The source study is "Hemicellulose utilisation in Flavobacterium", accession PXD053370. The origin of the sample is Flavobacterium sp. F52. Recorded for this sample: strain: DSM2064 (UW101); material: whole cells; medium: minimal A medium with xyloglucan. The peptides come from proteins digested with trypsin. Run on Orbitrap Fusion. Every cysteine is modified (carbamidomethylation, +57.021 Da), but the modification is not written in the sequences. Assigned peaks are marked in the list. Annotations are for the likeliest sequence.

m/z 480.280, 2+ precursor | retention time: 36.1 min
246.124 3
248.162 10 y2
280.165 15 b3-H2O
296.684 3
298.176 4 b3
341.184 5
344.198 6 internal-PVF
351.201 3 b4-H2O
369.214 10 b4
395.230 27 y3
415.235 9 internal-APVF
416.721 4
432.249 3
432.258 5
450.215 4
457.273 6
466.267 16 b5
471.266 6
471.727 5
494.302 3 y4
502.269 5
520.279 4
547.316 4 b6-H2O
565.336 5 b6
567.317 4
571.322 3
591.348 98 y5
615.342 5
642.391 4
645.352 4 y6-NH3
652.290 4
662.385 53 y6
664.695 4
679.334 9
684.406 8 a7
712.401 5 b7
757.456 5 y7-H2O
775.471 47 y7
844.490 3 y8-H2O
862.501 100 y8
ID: PSLAPVFTK
Confidence in the match: 99%
Modifications: none
Elemental formula: C46H74N10O12
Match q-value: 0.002
Peptide ends: one end was not made by the enzyme
Residues the ladder does not order: T8-K9